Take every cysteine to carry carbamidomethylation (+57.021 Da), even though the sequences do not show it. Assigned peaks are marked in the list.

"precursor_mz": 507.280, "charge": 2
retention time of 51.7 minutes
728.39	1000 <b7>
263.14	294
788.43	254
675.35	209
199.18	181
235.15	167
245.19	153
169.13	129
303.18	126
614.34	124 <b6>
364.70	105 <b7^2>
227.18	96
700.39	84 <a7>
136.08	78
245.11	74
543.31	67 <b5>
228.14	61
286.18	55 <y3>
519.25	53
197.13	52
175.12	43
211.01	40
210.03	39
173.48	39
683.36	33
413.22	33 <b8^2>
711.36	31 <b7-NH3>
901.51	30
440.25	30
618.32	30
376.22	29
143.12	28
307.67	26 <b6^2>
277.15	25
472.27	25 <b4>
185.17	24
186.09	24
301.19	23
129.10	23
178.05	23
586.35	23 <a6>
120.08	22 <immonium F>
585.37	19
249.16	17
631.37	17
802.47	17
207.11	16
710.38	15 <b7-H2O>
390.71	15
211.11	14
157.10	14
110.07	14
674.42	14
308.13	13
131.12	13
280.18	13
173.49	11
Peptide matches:
1. RPAFAANPVA [almost certain]
Molecular formula: C46H72N14O12
Calculated mass: 1012.5454 Da
Share of listed intensity explained: 38%
Cleavages seen: 5 of 9
Protein's organism: Nitratidesulfovibrio vulgaris
Order not shown by the fragments: R1-F4, V9-A10
Apparently also in the isolation window: LLLGVTDQR, 2+, precursor 507.80. Ions: 175.12 is y1, 227.18 is b2, 303.18 is y2, 519.25 is y4, 618.32 is y5, 675.35 is y6, 788.43 is y7, 901.51 is y8

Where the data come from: The sample was obtained from Nitratidesulfovibrio vulgaris str. Hildenborough. Sample conditions: strain: Hildenborough DSM 644; material: whole cell pellet; treatment: no sulfamethoxazole; dose: 0 µM; medium: hydrogen, acetate, sulfate; time: day 31, late stationary phase; extract: tryptic digest of crude extract. Cleavage enzyme: trypsin. Precursors were fragmented using HCD; instrument: Orbitrap Fusion.